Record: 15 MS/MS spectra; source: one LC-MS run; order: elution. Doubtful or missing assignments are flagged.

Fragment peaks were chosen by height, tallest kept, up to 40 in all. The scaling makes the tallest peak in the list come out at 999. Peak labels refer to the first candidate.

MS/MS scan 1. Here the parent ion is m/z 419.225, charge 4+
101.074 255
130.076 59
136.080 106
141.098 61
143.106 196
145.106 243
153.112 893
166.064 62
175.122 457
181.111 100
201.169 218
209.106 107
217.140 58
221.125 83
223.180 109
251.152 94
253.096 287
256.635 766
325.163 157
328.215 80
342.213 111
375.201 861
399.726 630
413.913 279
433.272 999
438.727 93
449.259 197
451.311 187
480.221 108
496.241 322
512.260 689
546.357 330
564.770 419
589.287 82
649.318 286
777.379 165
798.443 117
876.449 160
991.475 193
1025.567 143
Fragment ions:
| m/z | ion |
|---|---|
| 175.122 | y1 |
| 181.111 | internal-HA-CO |
| 209.106 | internal-HA |
| 251.152 | internal-LH |
| 253.096 | internal-HD |
| 256.635 | y4 2+ |
| 325.163 | y5 2+ |
| 342.213 | b3 2+ |
| 375.201 | y3 |
| 399.726 | b4 2+ |
| 433.272 | b1 |
| 438.727 | y7 2+ |
| 449.259 | b5 2+ |
| 480.221 | internal-HDVQ |
| 496.241 | y8 2+ |
| 512.260 | y4 |
| 546.357 | b2 |
| 564.770 | y9 2+ |
| 649.318 | y5 |
| 777.379 | y6 |
| 798.443 | b4 |
| 876.449 | y7 |
| 991.475 | y8 |
| 1025.567 | b6 |
Putative peptide: (itraq8)-QLHDVQHHAER
ID confidence: 0.99
Calculated monoisotopic mass: 1672.8701 Da

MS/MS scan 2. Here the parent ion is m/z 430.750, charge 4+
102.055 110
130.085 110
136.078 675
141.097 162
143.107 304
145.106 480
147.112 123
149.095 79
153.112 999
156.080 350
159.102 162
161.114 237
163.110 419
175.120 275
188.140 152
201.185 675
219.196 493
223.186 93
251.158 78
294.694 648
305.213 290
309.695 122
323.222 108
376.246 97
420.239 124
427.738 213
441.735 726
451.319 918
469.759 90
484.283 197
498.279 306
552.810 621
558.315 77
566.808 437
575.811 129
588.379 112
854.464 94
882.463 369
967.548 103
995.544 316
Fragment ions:
| m/z | ion |
|---|---|
| 102.055 | E immonium |
| 136.078 | Y immonium |
| 294.694 | y2 2+ |
| 305.213 | cleaved tag |
| 441.735 | b4 2+ |
| 451.319 | y1 |
| 484.283 | y5 2+ |
| 498.279 | b5 2+ |
| 566.808 | b6 2+ |
| 588.379 | y2 |
| 854.464 | a4 |
| 882.463 | b4 |
| 967.548 | a5 |
| 995.544 | b5 |
Putative peptide: (itraq8)-ERYELHHK(itraq8)
ID confidence: 0.50
Next best: (itraq8)-ERYEIHHK(itraq8) 0.50
Leucine and isoleucine cannot be told apart here.

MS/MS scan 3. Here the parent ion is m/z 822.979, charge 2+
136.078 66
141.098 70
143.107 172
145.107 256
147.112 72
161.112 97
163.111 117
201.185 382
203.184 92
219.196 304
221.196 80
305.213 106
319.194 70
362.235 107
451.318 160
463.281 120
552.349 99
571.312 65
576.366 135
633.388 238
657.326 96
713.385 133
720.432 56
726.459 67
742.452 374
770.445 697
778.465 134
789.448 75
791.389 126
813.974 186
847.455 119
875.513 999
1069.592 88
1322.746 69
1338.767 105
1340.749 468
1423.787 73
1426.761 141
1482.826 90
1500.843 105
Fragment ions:
| m/z | ion |
|---|---|
| 305.213 | cleaved tag |
| 362.235 | b1 |
| 451.318 | y1 |
| 463.281 | b2 |
| 576.366 | b3 |
| 633.388 | b4 |
| 742.452 | a5 |
| 770.445 | b5 |
| 778.465 | y4 |
| 813.974 | p-H2O 2+ |
| 875.513 | y5 |
| 1069.592 | y7 |
Putative peptide: (itraq8)-GTLGHPPETK(itraq8)
ID confidence: 0.99
Calculated monoisotopic mass: 1643.9456 Da

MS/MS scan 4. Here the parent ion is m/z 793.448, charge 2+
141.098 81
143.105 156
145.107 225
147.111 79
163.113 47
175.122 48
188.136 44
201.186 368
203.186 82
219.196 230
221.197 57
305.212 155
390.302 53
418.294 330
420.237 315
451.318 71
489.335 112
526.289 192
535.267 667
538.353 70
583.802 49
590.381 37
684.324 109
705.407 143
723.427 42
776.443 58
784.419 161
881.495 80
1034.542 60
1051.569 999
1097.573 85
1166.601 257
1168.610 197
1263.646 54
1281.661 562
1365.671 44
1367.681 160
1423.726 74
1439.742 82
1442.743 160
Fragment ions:
| m/z | ion |
|---|---|
| 305.212 | cleaved tag |
| 390.302 | a1 |
| 418.294 | b1 |
| 451.318 | y1 |
| 489.335 | b2 |
| 538.353 | y2 |
| 590.381 | b3 |
| 705.407 | b4 |
| 723.427 | y4 |
| 776.443 | b5 |
| 881.495 | y6 |
| 1097.573 | y8 |
| 1168.610 | y9 |
Putative peptide: (itraq8)-IATDASGQSK(itraq8)
ID confidence: 0.90
Calculated monoisotopic mass: 1584.8933 Da

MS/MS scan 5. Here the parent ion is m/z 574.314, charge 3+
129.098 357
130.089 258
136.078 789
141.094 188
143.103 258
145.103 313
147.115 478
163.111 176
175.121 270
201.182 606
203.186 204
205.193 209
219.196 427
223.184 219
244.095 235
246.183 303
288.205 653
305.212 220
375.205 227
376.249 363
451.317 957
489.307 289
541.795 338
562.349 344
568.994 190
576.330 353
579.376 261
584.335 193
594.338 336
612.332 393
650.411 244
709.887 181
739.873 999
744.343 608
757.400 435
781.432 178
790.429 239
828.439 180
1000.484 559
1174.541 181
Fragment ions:
| m/z | ion |
|---|---|
| 305.212 | cleaved tag |
| 451.317 | y1 |
| 562.349 | y2-NH3 |
| 576.330 | b3-H2O |
| 579.376 | y2 |
| 594.338 | b3 |
| 650.411 | y3 |
| 757.400 | b4 |
| 828.439 | b5 |
| 1000.484 | b7 |
Putative peptide: (itraq8)-TTSYAGDAAQK(itraq8)
ID confidence: 0.99
Calculated monoisotopic mass: 1719.9253 Da

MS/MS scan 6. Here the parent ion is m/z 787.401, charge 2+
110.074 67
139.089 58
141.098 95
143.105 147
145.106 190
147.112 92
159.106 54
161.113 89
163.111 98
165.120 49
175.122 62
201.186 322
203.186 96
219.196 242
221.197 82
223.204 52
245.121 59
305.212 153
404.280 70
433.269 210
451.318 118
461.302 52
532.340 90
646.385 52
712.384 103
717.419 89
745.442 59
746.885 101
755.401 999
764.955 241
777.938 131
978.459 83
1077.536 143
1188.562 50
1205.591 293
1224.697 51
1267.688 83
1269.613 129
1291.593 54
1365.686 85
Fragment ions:
| m/z | ion |
|---|---|
| 175.122 | y1 |
| 245.121 | y2-NH3 |
| 305.212 | cleaved tag |
| 433.269 | b1 |
| 532.340 | b2 |
| 646.385 | b3 |
| 745.442 | b4 |
| 755.401 | p-CH4SO 2+ |
| 978.459 | y8-CH4SO |
| 1077.536 | y9-CH4SO |
Putative peptide: (itraq8)-QVNVQM(ox)EYSR
ID confidence: 0.90
Calculated monoisotopic mass: 1572.7873 Da

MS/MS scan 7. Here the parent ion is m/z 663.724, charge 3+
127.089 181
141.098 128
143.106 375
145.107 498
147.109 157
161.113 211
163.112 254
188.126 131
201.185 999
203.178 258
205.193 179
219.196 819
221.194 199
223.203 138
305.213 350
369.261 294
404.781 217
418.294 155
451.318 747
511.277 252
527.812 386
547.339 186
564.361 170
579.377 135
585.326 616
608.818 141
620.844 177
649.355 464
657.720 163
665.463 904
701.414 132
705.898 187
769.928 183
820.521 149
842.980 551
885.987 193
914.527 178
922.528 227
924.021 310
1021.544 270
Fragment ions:
| m/z | ion |
|---|---|
| 305.213 | cleaved tag |
| 369.261 | b1 2+ |
| 404.781 | b2 2+ |
| 451.318 | y1 |
| 527.812 | b4 2+ |
| 579.377 | y2 |
| 585.326 | b5 2+ |
| 620.844 | b6 2+ |
| 649.355 | b7 2+ |
| 657.720 | p-H2O 3+ |
| 705.898 | b8 2+ |
| 769.928 | b9 2+ |
| 820.521 | y5 |
Putative peptide: (itraq8)-K(itraq8)AMDDAGLQK(itraq8)
ID confidence: 0.99
Calculated monoisotopic mass: 1988.1493 Da

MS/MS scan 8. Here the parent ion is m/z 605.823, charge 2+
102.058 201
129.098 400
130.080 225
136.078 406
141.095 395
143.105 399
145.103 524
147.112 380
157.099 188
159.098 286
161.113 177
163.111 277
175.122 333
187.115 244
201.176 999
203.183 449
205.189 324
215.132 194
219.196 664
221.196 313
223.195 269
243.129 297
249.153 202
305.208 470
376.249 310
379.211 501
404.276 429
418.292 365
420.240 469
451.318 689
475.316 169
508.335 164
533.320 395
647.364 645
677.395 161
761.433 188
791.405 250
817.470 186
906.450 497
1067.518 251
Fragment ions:
| m/z | ion |
|---|---|
| 175.122 | y1 |
| 379.211 | y3 |
| 420.240 | b1 |
| 533.320 | b2 |
| 791.405 | y7 |
Putative peptide: (itraq8)-DISPDGFR
ID confidence: 0.90
Calculated monoisotopic mass: 1209.6297 Da

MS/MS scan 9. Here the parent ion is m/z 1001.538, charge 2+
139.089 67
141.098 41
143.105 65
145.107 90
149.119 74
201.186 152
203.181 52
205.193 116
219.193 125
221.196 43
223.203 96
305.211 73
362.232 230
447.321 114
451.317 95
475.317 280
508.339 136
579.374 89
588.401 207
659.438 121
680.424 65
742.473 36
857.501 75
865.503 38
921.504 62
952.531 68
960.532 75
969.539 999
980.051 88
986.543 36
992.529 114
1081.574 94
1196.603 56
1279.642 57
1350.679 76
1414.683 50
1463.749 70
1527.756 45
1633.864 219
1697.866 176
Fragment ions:
| m/z | ion |
|---|---|
| 305.211 | cleaved tag |
| 362.232 | b1 |
| 447.321 | a2 |
| 451.317 | y1 |
| 475.317 | b2 |
| 508.339 | y2 |
| 579.374 | y3 |
| 588.401 | b3 |
| 659.438 | b4 |
| 680.424 | y4 |
| 742.473 | b5-CH4SO |
| 857.501 | b6-CH4SO |
| 865.503 | y6 |
| 921.504 | b6 |
| 952.531 | y7 |
| 969.539 | p-CH4SO 2+ |
| 986.543 | b7-CH4SO |
| 992.529 | p-H2O 2+ |
| 1081.574 | y8 |
| 1196.603 | y9 |
| 1279.642 | y10-CH4SO |
| 1350.679 | y11-CH4SO |
| 1414.683 | y11 |
| 1527.756 | y12 |
Putative peptide: (itraq8)-GILAM(ox)DESNATAGK(itraq8)
ID confidence: 0.99
Calculated monoisotopic mass: 2001.0662 Da

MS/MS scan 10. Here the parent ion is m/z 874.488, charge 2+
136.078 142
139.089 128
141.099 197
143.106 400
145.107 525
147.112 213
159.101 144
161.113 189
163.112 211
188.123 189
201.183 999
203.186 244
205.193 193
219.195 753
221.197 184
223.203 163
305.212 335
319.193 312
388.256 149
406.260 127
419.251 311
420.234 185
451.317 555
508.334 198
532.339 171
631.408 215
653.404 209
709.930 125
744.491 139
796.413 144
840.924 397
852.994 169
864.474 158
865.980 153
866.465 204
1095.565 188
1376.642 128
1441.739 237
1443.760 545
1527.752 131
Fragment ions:
| m/z | ion |
|---|---|
| 305.212 | cleaved tag |
| 406.260 | b1 |
| 451.317 | y1 |
| 796.413 | b4 |
| 865.980 | p-NH3 2+ |
| 1095.565 | b7 |
Putative peptide: (itraq8)-TFNEALDTTK(itraq8)
ID confidence: 0.90
Calculated monoisotopic mass: 1746.9613 Da

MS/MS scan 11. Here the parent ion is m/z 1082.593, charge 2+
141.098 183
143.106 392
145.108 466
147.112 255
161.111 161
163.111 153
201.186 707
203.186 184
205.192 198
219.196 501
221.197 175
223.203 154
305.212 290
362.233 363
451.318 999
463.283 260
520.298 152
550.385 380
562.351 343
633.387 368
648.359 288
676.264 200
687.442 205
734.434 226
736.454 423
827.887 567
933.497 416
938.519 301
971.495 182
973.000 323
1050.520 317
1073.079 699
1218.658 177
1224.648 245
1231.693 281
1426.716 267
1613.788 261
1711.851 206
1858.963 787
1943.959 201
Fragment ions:
| m/z | ion |
|---|---|
| 305.212 | cleaved tag |
| 362.233 | b1 |
| 451.318 | y1 |
| 520.298 | b3 |
| 550.385 | y2 |
| 648.359 | b4 |
| 687.442 | y3 |
| 933.497 | b7 |
| 1231.693 | y9 |
Putative peptide: (itraq8)-GSAQLGDGASESLHVK(itraq8)
ID confidence: 0.90
Calculated monoisotopic mass: 2163.1745 Da
Further peaks fit a co-eluting peptide: (itraq8)-GTVATGFTANSDGEVK(itraq8) (2+, m/z 1081.59): b2 463.283, b3 562.351, b4 633.387, b5 734.434, y4 736.454, b7 938.519, b10 1224.648, b12 1426.716, b15 1711.851

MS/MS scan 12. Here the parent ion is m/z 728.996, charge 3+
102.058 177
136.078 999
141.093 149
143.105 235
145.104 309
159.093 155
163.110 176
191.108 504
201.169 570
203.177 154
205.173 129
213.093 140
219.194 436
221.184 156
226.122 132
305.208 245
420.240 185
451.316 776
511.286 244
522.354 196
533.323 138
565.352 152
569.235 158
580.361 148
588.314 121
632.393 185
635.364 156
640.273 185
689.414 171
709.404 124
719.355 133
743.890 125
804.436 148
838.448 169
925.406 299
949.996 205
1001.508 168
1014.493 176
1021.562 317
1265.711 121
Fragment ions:
| m/z | ion |
|---|---|
| 569.235 | b2 |
| 588.314 | y5 |
| 640.273 | b3 |
| 719.355 | y6 |
| 925.406 | b6 |
Putative peptide: (itraq8)-C(mmts)DALGDPQDNSMGLENR
ID confidence: 0.90
Calculated monoisotopic mass: 2183.9552 Da
Further peaks fit a co-eluting peptide: (itraq8)-DIVGFNAYYEEEK(itraq8) (3+, m/z 729.05): y1 451.316, b2 533.323, y2 580.361, b3 632.393, b4 689.414, y3 709.404, y4 838.448, y5 1001.508, b7 1021.562

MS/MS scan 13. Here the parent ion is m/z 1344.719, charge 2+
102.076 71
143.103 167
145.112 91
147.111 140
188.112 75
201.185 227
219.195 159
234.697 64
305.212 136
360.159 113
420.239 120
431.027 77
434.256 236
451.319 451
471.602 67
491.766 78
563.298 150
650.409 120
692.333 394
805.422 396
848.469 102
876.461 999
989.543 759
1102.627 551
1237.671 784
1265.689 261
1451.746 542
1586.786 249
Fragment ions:
| m/z | ion |
|---|---|
| 305.212 | cleaved tag |
| 434.256 | b1 |
| 451.319 | y1 |
| 563.298 | b2 |
| 650.409 | y3 |
| 692.333 | b3 |
| 805.422 | b4 |
| 848.469 | a5 |
| 876.461 | b5 |
| 989.543 | b6 |
| 1102.627 | b7 |
| 1237.671 | y8 |
| 1265.689 | b8 |
| 1451.746 | b10 |
| 1586.786 | y11 |
Putative peptide: (itraq8)-EEELALLYADPFDVEAQK(itraq8)
ID confidence: 0.99
Calculated monoisotopic mass: 2687.4155 Da

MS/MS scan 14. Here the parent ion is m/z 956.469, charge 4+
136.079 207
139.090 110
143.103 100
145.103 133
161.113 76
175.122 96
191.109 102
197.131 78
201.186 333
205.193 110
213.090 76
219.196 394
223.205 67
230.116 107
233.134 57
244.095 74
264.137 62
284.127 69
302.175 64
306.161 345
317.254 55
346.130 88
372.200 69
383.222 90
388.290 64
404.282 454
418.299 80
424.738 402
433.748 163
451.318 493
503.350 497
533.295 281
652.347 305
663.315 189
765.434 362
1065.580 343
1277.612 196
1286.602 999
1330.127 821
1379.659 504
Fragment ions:
| m/z | ion |
|---|---|
| 136.079 | Y immonium |
| 175.122 | y1 |
| 213.090 | internal-PD |
| 230.116 | internal-TQ |
| 306.161 | y2 |
| 404.282 | b1 |
| 503.350 | b2 |
| 652.347 | b3 |
| 663.315 | y5 |
| 765.434 | b4 |
| 1065.580 | b7 |
| 1277.612 | y18-H2O 2+ |
| 1286.602 | y18 2+ |
| 1330.127 | y19 2+ |
| 1379.659 | y20 2+ |
Putative peptide: (itraq8)-VVC(mmts)LTQAVSPDELK(itraq8)EDEDYEEIIEDMR
ID confidence: 0.90
Calculated monoisotopic mass: 3821.8511 Da

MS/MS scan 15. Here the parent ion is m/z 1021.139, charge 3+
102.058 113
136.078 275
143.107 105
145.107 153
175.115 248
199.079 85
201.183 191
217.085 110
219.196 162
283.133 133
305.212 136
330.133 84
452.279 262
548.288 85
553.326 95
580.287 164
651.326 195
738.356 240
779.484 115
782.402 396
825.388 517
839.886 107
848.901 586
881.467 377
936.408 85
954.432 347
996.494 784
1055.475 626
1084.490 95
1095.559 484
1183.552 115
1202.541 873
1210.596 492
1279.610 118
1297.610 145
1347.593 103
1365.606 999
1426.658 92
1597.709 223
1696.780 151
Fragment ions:
| m/z | ion |
|---|---|
| 136.078 | Y immonium |
| 305.212 | cleaved tag |
| 452.279 | b1 |
| 553.326 | b2 |
| 580.287 | y4 |
| 651.326 | y5 |
| 738.356 | y6 |
| 782.402 | b4 |
| 825.388 | y7 |
| 881.467 | b5 |
| 936.408 | y8-H2O |
| 954.432 | y8 |
| 996.494 | b6 |
| 1055.475 | y9 |
| 1095.559 | b7 |
| 1202.541 | y10 |
| 1210.596 | b8 |
| 1279.610 | b9-H2O |
| 1297.610 | b9 |
| 1347.593 | y11-H2O |
| 1365.606 | y11 |
| 1426.658 | b10 |
| 1597.709 | b12 |
| 1696.780 | b13 |
Putative peptide: (itraq8)-FTNDVDVDSEGNVYFTESSANYQR
ID confidence: 0.99
Calculated monoisotopic mass: 3060.3892 Da

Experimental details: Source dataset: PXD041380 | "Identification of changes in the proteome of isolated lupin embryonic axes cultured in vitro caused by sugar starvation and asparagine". The study's record names Lupinus albus and Lupinus mutabilis. Experimental condition: material: embryonic axes; time: 96 h in vitro culture; medium: Heller medium. Digestion of the proteins employed trypsin. The data come from Q Exactive.